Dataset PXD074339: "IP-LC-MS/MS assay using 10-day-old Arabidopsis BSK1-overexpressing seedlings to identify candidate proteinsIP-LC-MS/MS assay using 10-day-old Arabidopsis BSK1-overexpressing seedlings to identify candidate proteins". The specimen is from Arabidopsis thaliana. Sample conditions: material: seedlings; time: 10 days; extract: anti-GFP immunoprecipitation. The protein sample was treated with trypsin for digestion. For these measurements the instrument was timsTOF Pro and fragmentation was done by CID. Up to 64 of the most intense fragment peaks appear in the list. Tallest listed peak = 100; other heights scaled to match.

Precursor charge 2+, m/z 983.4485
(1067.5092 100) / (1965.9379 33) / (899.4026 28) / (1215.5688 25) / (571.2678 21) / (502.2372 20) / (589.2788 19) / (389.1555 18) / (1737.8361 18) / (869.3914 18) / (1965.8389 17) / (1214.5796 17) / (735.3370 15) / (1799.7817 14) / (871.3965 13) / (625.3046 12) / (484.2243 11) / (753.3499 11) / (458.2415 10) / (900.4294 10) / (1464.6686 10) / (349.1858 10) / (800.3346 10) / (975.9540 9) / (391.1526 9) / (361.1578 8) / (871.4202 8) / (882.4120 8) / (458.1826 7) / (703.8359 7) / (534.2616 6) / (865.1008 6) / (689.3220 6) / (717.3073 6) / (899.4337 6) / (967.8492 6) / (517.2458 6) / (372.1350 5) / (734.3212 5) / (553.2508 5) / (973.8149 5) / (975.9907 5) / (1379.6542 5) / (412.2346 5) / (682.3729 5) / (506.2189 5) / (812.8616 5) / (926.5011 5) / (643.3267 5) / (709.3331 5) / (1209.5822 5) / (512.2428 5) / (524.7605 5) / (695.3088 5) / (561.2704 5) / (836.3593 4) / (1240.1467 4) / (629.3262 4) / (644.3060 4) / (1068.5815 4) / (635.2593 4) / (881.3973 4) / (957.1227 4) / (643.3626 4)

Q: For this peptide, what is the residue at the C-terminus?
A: Arginine, i.e. R.

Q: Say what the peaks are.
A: y3 = 349.1858 | a3 = 361.1578 | b3 = 389.1555 | int(FPVN) = 458.2415 | b4-18 = 484.2243 | b4 = 502.2372 | y4 = 512.2428 | y9(2+) = 534.2616 | a5 = 561.2704 | b5-18 = 571.2678 | b5 = 589.2788 | y11(2+) = 689.3220 | b6-18 = 734.3212 | y14(2+) = 869.3914 | y7 = 871.3965 | b7-18 = 881.3973 | b7 = 899.4026 | y9 = 1067.5092 | b10 = 1209.5822 | y10 = 1214.5796 | y12 = 1464.6686

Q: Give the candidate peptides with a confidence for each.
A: EVC[Carbamidomethyl]LSYFPVNMNYSSR
Confidence in the match: very high

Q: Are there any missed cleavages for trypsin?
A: None present.

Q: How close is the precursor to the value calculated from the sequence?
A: The deviation from the calculated m/z of 983.4453 is +3.2 ppm.

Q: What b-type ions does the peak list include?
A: b3, b4, b5, b7 and b10.

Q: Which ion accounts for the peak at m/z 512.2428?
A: The signal at m/z 512.2428 corresponds to y4, namely the last 4 residues (YSSR), charge 1+.